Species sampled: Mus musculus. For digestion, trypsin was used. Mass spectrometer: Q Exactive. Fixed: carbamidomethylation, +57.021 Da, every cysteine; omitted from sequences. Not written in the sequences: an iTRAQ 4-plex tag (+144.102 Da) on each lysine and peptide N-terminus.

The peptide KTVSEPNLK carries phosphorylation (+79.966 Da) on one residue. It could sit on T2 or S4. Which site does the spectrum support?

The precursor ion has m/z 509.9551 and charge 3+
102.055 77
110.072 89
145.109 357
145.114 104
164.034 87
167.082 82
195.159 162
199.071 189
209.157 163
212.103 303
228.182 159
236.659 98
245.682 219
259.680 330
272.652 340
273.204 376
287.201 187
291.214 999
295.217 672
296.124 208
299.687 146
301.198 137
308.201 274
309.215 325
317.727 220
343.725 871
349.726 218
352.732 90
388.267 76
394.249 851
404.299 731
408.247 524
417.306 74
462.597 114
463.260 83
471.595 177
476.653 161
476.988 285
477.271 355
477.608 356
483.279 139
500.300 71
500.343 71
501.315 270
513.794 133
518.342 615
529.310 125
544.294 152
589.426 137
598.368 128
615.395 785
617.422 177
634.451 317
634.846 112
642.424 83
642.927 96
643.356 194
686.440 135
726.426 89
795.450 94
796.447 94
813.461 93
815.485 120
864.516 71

Agreement with b2^2 at 259.680, b3^2 at 309.215 and b3 at 617.422 is found for S4 but not for T2. The site turns out to be S4: KTVS(ph)EPNLK.

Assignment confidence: confident
Assigned peaks: y1 = 291.214, b4-H3PO4^2 = 343.725, y4 = 615.395, y2 = 404.299, y3 = 518.342, b5-H3PO4^2 = 408.247, y1-H2O = 273.204, whole tag = 145.109, b2^2 = 259.680, b3^2 = 309.215, PN internal = 212.103, y4^2 = 308.201, y3-NH3 = 501.315, b3 = 617.422, b1^2 = 209.157, y4-NH3^2 = 299.687, a3 = 589.426, b4-H3PO4 = 686.440, b7-H3PO4^2 = 513.794, y4-NH3 = 598.368, b5-H3PO4 = 815.485, y6-H3PO4 = 813.461, y5-H2O = 726.426, immonium E = 102.055, b1 = 417.306, b2-H2O = 500.343